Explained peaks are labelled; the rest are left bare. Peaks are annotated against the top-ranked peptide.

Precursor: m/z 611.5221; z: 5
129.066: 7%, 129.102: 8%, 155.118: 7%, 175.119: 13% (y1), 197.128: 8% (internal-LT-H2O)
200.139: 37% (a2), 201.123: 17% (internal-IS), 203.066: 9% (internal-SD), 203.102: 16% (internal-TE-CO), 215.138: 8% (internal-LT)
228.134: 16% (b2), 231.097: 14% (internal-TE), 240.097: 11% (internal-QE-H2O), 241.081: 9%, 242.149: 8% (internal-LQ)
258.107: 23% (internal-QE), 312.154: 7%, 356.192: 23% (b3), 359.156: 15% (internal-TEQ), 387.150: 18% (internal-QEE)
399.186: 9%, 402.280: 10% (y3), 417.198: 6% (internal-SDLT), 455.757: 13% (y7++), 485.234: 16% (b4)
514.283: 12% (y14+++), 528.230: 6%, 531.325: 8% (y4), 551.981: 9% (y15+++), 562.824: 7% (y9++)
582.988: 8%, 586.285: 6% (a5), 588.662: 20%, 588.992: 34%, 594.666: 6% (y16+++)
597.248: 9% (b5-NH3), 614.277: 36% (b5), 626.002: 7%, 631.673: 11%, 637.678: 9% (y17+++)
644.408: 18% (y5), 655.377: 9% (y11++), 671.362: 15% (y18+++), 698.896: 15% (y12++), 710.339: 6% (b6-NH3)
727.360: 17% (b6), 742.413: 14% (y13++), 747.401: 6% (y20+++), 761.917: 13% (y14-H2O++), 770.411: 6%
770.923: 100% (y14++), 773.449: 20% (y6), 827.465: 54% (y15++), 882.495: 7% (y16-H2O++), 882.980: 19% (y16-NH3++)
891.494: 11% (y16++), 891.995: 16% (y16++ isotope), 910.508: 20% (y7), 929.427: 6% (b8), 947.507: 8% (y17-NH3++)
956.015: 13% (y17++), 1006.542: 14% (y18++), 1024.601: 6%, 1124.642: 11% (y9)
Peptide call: NLQEEISDLTEQLGSSGKTIHELEKVR
ID confidence: high, 99%
Molecular formula: C129H217N37O48
Calculated mass: 3052.5677 Da
Share of listed intensity explained: 85%
Cleavages seen: 22 of 26
Species: Homo sapiens

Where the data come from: The sample analysed here came from Homo sapiens. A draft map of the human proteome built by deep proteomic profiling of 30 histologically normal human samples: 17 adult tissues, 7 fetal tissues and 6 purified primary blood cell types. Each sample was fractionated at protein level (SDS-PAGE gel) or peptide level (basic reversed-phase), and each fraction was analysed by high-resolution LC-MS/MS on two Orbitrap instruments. Experimental condition: clinical group: histologically normal; time: fetal; material: heart; extract: basic reversed-phase peptide fractionation; method: basic reversed-phase fractionation, LTQ Orbitrap Elite; fraction: 04. Digestion was done with trypsin. Ion dissociation was performed by HCD.